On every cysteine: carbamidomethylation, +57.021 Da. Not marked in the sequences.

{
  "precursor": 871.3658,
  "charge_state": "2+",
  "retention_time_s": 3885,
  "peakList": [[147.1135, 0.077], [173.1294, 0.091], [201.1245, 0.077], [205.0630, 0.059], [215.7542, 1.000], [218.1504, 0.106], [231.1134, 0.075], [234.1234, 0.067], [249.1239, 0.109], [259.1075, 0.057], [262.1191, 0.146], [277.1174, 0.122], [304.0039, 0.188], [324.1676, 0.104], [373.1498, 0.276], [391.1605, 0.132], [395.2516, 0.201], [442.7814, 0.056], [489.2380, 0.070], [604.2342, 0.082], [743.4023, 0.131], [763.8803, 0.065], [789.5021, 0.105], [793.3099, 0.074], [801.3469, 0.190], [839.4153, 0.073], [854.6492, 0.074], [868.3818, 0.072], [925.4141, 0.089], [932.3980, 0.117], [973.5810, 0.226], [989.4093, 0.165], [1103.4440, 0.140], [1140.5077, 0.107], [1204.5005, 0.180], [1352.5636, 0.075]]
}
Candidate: EFNFTNGMGM[+15.9949]SYEAK (confidence 98%)
Modified residues: oxidation on M10
Formula: C75H108N18O26S2
Theoretical neutral mass: 1740.7124 Da
Intensity explained: 41%
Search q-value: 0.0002
Taxon: Bos taurus
Neutral mass: 1740.717 Da
Peak labels: 147.1135 = y1, 201.1245 = y2-NH3, 218.1504 = y2, 249.1239 = a2, 259.1075 = b2-H2O, 277.1174 = b2, 373.1498 = b3-H2O, 391.1605 = b3, 793.3099 = b7-NH3, 801.3469 = y7, 925.4141 = y9-CH4SO, 932.3980 = y8, 989.4093 = y9, 1103.4440 = y10, 1140.5077 = y11-CH4SO, 1204.5005 = y11

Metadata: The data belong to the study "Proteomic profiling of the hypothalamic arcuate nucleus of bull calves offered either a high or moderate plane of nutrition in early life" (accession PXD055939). Derived from Bos taurus. The study asks how a high versus moderate plane of nutrition from 2 to 12 weeks of age affects the proteome of the hypothalamic arcuate nucleus in dairy bull calves, in the context of earlier reproductive development. Arcuate nucleus tissue was collected at 12 weeks of age from calves in both diet groups and analysed by label-free proteomics, alongside miRNA and mRNA sequencing. The sample: material: hypothalamic arcuate nucleus. enzyme=trypsin. Spectra were recorded on Q Exactive HF using HCD fragmentation.